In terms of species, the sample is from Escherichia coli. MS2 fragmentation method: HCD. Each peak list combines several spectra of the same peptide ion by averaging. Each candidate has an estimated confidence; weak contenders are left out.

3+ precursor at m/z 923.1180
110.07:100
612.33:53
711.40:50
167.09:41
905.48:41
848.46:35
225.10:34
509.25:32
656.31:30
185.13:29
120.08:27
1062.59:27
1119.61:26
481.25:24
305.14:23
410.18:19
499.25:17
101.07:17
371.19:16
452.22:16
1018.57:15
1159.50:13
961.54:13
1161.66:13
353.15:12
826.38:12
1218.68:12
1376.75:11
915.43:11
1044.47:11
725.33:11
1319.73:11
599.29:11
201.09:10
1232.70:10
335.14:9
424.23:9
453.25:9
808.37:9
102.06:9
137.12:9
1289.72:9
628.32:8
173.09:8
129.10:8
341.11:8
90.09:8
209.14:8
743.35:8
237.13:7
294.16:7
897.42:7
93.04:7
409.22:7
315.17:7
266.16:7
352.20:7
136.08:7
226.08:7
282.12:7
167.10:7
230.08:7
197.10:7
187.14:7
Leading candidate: HSQVFS(+57.02)TAEDNQSAVTIHVLQGER(+57.02)
Estimated probability: 0.90
Other candidates: none
Modifications: carbamidomethylation on S6 and carbamidomethylation on R24
Backbone bonds with an ion: 8 of 23
Source protein: Chaperone protein DnaK (dnaK, P0A6Y8)
Protein's organism: Escherichia coli
Order not fixed by the main ion series: H1-S2, T7-A8, N11-R24
Annotated peaks: 110.07 = Imm-H | 225.10 = b2 | 120.08 = Imm-F | 101.07 = Imm-Q | 452.22 = b4 | 1159.50 = b10 | 353.15 = b3 | 826.38 = b7-H2O | 915.43 = b8 | 1044.47 = b9 | 725.33 = b6-H2O | 599.29 = b5 | 335.14 = b3-H2O | 424.23 = a4 | 102.06 = Imm-E | 743.35 = b6 | 897.42 = b8-H2O | 315.17 = int. SQV | 352.20 = int. TIH | 197.10 = a2